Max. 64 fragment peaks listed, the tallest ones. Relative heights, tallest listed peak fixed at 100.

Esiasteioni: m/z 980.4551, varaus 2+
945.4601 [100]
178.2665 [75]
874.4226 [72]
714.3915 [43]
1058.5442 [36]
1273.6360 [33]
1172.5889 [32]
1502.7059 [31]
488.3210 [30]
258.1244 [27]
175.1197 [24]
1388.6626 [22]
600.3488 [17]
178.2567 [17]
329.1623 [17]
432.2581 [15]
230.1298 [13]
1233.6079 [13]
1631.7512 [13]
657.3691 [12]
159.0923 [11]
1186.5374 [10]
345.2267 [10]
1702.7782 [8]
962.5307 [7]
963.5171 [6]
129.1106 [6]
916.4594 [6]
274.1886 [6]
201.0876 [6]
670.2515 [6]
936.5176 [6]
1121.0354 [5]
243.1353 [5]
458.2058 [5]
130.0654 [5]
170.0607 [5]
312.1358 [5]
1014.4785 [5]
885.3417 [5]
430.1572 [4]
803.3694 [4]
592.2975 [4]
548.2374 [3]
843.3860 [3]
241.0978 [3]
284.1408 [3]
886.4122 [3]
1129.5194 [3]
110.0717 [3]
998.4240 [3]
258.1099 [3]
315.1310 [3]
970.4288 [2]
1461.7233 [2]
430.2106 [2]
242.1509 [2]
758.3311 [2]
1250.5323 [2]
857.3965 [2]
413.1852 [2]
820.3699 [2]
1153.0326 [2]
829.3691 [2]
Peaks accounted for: {"159.0923": "immonium W", "175.1197": "y1", "201.0876": "int AE", "230.1298": "a2", "258.1244": "b2", "274.1886": "y2", "315.1310": "int AEN", "329.1623": "b3", "345.2267": "y3", "430.1572": "int AEND", "430.2106": "a4", "432.2581": "y4", "458.2058": "b4", "600.3488": "y6", "657.3691": "y7", "670.2515": "b6-NH3", "714.3915": "y8", "843.3860": "y17-NH3 2+", "857.3965": "y9-NH3", "874.4226": "y9", "885.3417": "b8-NH3", "945.4601": "y10", "998.4240": "b9-NH3", "1058.5442": "y11", "1172.5889": "y12", "1273.6360": "y13", "1388.6626": "y14", "1502.7059": "y15", "1631.7512": "y16", "1702.7782": "y17"}
Leading candidate: WAAENDTNLAC[Carbamidomethyl]GGPASAVR
Chance of being right: 0.99
Modifications: carbamidomethylation on C11; Monoisotopic mass: 1958.8905 Da; Error: +2.6 ppm; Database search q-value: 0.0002; Protein match: Probable luciferase protein (RHE_PD00319, Q8KIL4); Residues: 191-209; Organism: Rhizobium etli; Order not shown by the fragments: W1-A2, P14-A15

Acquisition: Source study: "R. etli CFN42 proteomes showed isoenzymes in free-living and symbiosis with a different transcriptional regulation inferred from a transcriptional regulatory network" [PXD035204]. This one is from Rhizobium etli CFN 42. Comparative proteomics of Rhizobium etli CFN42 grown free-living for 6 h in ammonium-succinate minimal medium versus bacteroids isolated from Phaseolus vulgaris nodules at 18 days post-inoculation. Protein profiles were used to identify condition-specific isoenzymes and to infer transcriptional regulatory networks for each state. Recorded for this sample: strain: CFN42; material: bacteroids from root nodules; setting: symbiosis with Phaseolus vulgaris; time: 18 days post-inoculation. The enzyme used for digestion was trypsin. Mass spectrometer: LTQ. Fragmentation method: HCD.